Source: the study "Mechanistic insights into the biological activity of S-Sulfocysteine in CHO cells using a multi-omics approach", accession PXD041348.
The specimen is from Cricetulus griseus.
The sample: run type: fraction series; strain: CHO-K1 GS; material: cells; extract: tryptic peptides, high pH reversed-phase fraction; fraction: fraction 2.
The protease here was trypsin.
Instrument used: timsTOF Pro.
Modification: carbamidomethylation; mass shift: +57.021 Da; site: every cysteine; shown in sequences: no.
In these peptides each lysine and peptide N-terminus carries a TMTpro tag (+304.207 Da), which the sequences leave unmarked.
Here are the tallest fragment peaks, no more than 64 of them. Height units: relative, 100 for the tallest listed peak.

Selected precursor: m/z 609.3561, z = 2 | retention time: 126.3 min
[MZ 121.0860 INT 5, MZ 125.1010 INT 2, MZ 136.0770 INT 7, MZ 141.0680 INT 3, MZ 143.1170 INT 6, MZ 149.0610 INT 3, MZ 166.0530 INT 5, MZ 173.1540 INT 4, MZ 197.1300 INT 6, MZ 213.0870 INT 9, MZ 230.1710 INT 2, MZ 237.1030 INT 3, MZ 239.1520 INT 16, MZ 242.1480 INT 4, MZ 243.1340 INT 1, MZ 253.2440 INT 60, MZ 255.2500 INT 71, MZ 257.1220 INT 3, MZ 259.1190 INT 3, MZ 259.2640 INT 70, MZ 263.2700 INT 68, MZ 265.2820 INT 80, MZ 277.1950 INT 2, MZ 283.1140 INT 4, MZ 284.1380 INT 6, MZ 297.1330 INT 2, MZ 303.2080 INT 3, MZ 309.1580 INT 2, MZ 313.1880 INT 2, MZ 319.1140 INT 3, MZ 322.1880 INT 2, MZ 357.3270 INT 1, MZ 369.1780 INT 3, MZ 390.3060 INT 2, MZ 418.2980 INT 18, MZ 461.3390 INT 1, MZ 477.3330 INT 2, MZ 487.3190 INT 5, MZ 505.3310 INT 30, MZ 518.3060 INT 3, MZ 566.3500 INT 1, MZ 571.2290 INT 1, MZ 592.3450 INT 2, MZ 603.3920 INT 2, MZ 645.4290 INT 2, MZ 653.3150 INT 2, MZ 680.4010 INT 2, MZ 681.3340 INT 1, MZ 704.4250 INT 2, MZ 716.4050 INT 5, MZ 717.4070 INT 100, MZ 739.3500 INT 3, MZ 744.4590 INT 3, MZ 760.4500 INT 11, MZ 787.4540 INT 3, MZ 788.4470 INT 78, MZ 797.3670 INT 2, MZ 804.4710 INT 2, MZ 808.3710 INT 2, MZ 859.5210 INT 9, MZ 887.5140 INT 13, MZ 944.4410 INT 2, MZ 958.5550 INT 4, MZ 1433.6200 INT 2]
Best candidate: LSPDAVAQL 0.98
PTMs: only the fixed ones; Formula: C48[13C]7H93N11[15N]2O17; Theoretical neutral mass: 1216.6988 Da; Mass error: -0.9 ppm; Bonds covered: 6 of 8; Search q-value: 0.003; Protein's organism: Cricetulus griseus; Precursor neutral mass: 1216.698 Da; Stretches of unproven order: P3-D4, Q8-L9
Peak identities: [(418.30, "b1"), (505.33, "b2"), (717.41, "b4"), (788.45, "b5"), (887.51, "b6"), (958.56, "b7"), (242.15, "y2-H2O"), (243.13, "y2-NH3"), (313.19, "y3-H2O"), (487.32, "b2-H2O"), (390.31, "a1"), (477.33, "a2"), (760.45, "a5"), (859.52, "a6")]